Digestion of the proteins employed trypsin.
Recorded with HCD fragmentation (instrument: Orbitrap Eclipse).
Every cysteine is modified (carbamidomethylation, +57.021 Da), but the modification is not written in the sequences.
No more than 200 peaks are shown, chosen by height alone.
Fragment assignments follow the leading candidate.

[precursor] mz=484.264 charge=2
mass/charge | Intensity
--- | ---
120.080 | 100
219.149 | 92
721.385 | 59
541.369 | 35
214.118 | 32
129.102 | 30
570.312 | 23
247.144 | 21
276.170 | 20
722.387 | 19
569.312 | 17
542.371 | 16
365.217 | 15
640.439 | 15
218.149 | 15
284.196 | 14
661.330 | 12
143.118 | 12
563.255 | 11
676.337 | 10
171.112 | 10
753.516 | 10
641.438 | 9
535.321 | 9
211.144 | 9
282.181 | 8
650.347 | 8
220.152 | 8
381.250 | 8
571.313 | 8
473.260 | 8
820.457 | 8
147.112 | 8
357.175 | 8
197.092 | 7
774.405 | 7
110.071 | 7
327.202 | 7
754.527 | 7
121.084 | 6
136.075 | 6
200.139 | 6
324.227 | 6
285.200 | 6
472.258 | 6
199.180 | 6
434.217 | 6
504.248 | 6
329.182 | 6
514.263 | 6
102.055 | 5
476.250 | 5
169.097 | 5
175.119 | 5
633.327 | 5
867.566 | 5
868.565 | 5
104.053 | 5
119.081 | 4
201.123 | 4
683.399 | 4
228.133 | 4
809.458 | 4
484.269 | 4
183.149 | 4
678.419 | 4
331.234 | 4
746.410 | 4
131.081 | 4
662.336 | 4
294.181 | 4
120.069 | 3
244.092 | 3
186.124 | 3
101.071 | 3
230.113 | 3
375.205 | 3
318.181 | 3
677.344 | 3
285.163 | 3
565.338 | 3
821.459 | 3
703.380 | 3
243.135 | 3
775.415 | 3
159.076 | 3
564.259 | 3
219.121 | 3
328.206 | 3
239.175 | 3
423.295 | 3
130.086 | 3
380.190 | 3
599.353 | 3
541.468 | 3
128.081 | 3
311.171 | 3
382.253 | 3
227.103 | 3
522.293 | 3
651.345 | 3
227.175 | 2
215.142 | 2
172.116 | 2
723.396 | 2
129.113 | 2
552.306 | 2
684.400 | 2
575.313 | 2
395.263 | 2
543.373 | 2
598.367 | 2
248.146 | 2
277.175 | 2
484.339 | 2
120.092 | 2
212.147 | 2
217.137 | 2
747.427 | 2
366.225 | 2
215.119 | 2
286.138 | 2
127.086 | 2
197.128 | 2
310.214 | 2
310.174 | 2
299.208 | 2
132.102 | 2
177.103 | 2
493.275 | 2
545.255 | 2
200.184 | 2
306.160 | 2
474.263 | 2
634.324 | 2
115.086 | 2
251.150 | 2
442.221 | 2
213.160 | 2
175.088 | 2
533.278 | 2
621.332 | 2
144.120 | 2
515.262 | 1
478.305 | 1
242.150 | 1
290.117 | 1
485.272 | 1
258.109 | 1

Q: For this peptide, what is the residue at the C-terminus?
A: Residue: lysine (K).

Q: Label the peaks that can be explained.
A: y1+ = 147.112 | y2+ = 294.181 | y3+ = 365.217 | y4+ = 478.305 | y5+ = 565.338 | y6+ = 678.419 | y7+ = 809.458 | b2+ = 159.076 | b3+ = 290.117 | y1-H2O+ = 129.102 | y1-NH3+ = 130.086 | y2-H2O+ = 276.170 | a2+ = 131.081 | parent++ = 484.269 | imm M = 104.053 | imm F = 120.080 | imm F M+1 = 121.084 | y2-H2O+ M+1 = 277.175

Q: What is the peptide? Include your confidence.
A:
  SAMLSIAFK (prob. 0.99)
Looks chimeric with: GLLLPPPMK [z=2] - b2+ = 171.112 | b3+ = 284.196 | y3+ = 375.205 | y4+ = 472.258 | y5+ = 569.312